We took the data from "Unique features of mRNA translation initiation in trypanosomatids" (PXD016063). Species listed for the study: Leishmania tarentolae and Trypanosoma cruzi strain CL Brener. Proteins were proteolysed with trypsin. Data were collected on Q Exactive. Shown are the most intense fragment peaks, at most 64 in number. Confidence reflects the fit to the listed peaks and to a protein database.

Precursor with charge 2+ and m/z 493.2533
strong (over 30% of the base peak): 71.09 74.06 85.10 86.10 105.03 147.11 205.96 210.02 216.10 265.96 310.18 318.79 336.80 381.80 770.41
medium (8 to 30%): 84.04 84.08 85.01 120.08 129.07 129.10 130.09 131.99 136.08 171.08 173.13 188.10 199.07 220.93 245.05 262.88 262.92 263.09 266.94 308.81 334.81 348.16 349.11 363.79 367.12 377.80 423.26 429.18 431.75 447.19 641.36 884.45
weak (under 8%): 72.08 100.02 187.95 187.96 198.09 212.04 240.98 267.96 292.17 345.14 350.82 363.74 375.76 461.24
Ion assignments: 147.11 y1, 310.18 y2, 423.26 y3, 641.36 y5, 770.41 y6, 884.45 y7, 216.10 b2, 345.14 b3, 129.10 y1-H2O, 130.09 y1-NH3, 292.17 y2-H2O, 198.09 b2-H2O, 199.07 b2-NH3, 74.06 a1, 188.10 a2, 348.16 int EFA, 461.24 int EFAL, 84.04 immonium E-H2O, 84.08 immonium K-NH3, 86.10 immonium L/I, 120.08 immonium F, 136.08 immonium Y
Call: TNEFALYK
How sure: 99%
Mods: none
Monoisotopic mass: 984.4916 Da
Precursor error: +0.4 ppm
Intensity explained: 42%
Bond coverage: 6 of 7